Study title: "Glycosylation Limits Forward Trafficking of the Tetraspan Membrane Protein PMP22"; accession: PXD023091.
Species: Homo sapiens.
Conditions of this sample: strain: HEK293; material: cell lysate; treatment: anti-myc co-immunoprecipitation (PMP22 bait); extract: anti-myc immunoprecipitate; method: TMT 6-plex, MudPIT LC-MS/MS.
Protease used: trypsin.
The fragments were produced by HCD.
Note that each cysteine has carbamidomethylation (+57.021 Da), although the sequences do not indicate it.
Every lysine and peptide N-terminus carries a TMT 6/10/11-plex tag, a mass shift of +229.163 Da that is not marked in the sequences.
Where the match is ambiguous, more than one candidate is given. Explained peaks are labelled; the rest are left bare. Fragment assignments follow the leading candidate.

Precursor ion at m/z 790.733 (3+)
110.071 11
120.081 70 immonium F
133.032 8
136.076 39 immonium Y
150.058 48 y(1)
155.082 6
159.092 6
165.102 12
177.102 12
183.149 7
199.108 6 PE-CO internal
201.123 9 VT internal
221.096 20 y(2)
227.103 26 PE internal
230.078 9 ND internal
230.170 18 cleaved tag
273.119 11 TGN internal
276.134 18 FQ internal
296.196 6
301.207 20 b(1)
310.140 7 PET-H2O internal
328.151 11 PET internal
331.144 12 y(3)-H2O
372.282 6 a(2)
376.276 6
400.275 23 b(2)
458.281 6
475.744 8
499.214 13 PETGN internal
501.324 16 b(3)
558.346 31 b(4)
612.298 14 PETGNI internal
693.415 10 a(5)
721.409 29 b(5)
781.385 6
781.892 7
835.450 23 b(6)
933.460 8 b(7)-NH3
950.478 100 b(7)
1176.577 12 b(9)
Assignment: AVTGYNDPETGNIISLFQAM - 99%
Monoisotopic mass: 2369.1776 Da | Bond coverage: 10 of 19 | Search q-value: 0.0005 | From protein: Desmoplakin (DSP, P15924) | Species: Homo sapiens | Observed mass: 2369.177 Da | Order not fixed by the main ion series: P8-E9, T10-Q18